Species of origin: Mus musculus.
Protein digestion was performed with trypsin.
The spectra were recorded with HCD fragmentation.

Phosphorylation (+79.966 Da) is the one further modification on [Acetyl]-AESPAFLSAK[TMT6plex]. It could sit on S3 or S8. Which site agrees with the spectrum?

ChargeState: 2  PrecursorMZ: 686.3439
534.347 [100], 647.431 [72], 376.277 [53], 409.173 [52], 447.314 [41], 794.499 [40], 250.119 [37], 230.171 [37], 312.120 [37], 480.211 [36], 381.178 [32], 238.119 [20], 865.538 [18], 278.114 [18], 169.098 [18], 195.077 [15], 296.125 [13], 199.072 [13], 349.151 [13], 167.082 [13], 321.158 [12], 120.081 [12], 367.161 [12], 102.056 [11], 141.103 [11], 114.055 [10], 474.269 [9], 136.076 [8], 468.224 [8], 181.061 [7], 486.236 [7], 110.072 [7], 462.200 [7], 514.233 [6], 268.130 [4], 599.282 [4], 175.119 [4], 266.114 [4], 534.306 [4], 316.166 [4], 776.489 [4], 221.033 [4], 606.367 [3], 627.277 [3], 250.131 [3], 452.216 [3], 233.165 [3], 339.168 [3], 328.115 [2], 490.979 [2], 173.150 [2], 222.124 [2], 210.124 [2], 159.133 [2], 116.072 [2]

Checked against y3 at 534.347, y4 at 647.431 and y5 at 794.499: S3 fits, no fit for S8. The peptide is [Acetyl]-AES[Phospho]PAFLSAK[TMT6plex]; the site is S3.

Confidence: 99%
Annotation: 102.056 Imm-E; 114.055 b1; 120.081 Imm-F; 141.103 internal-PA-CO; 169.098 internal-PA; 230.171 cleaved tag; 312.120 b3-H3PO4; 316.166 internal-PAF; 376.277 y1; 409.173 b4-H3PO4; 447.314 y2; 480.211 b5-H3PO4; 534.347 y3; 627.277 b6-H3PO4; 647.431 y4; 776.489 y5-H2O; 794.499 y5; 865.538 y6